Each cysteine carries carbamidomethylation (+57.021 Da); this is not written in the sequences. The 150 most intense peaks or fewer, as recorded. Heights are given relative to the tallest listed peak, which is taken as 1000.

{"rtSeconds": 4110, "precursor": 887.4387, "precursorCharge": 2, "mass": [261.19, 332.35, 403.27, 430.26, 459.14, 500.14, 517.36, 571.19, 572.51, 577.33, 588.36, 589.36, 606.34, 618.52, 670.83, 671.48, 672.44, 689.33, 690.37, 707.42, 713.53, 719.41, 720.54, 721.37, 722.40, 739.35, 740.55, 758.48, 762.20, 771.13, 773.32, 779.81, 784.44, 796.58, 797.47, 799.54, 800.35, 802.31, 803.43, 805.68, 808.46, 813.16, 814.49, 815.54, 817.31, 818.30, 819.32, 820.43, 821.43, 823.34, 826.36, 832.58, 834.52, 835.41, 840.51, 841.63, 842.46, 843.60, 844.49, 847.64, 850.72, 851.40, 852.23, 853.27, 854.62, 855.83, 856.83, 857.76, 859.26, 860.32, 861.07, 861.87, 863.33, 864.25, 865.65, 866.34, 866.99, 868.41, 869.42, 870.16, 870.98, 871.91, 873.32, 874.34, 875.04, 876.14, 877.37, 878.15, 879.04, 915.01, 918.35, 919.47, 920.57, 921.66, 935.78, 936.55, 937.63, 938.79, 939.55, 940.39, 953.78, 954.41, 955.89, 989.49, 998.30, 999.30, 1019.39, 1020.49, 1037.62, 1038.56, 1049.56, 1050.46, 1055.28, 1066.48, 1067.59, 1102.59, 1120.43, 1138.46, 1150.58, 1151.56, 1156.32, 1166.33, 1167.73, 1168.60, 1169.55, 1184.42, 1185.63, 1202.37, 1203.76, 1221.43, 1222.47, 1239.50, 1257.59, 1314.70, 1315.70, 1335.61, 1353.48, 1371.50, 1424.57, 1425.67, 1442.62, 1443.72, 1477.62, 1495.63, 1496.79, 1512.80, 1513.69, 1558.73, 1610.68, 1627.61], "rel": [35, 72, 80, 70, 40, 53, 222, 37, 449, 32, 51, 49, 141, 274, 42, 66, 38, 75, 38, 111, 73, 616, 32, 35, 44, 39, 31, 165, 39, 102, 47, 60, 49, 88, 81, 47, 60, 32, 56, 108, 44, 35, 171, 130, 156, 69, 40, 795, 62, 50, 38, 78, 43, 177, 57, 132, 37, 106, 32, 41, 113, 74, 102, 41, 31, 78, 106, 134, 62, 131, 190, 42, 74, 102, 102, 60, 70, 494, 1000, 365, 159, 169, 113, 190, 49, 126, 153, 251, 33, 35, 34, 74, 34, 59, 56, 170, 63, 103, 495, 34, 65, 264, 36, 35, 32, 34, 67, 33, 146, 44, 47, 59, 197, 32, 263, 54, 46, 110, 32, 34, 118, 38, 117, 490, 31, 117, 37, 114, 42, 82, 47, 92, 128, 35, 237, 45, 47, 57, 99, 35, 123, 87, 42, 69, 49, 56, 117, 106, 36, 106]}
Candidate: SQDQFTQLTTTNAANK[+6.0201] - probable
Mass error: -0.4 ppm | Explained intensity: 16% | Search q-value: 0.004 | Taxon: Saccharomyces cerevisiae | Precursor neutral mass: 1772.863 Da
Ions assigned:
mz,ion
826.36,y8
939.55,y9
1067.59,y10
1168.60,y11
1315.70,y12
1443.72,y13
1558.73,y14
459.14,b4
835.41,b7
1150.58,b10
808.46,y8-H2O
689.33,b6-H2O
817.31,b7-H2O
606.34,b5 or y6-H2O
707.42,y7-H2O or b6
940.39,y9 isotope
1169.55,y11 isotope

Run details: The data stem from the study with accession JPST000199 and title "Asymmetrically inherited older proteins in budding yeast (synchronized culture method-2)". Origin (species): Saccharomyces cerevisiae. Conditions of this sample: run type: fraction series; material: daughter cells; time: one synchronized cell cycle from virgin G1 cells; fraction: 8. Proteins were subjected to digestion with trypsin. The mass spectrometer was LTQ Orbitrap. Low-resolution MS/MS; allow 0.5 m/z on fragment masses.